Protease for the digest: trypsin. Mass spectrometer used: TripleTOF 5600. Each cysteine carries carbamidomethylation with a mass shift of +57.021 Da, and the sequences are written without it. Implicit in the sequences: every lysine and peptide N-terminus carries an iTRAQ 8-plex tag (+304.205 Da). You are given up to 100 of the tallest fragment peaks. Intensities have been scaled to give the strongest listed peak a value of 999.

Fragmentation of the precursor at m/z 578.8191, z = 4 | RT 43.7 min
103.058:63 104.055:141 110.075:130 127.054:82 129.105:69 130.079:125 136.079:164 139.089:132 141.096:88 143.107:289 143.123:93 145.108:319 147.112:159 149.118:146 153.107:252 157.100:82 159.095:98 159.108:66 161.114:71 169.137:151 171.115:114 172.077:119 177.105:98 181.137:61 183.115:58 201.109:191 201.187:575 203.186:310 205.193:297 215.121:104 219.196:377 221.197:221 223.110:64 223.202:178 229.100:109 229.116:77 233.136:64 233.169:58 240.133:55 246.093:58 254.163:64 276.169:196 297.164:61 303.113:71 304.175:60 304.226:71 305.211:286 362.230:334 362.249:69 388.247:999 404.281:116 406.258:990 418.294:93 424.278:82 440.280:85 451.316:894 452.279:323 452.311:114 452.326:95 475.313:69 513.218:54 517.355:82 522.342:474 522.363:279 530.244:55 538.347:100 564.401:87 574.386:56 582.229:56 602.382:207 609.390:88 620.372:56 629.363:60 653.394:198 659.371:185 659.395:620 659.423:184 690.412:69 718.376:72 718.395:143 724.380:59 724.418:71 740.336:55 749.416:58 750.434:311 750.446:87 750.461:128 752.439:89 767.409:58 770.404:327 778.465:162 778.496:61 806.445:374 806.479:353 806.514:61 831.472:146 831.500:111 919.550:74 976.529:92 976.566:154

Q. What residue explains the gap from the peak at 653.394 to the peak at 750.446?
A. That is a gap of 97.052, so it matches proline (P) (residue mass 97.053).

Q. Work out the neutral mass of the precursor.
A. Using (m/z − 1.00728) × 4, the mass is 2311.247 Da.

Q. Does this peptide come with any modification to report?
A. No.

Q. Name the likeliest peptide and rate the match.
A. TPVGFIGLGNMGNPMAK, very high, 99%

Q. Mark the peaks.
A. 406.26 b1+, 451.32 y1+, 659.40 b4+, 806.48 b5+, 305.21 cleaved tag, 522.36 y2+, 602.38 b3+, 653.39 y3+, 976.57 b7+, 104.06 imm. M, 750.45 y4+, 919.55 b6+, 303.11 internal-GNM, 475.31 a2+, 574.39 a3+

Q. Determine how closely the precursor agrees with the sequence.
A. Calculated m/z: 578.8233; error: -7.3 ppm.

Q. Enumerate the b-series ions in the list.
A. b1, b3, b4, b5, b6 and b7.

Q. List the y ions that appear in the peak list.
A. y1, y2, y3 and y4.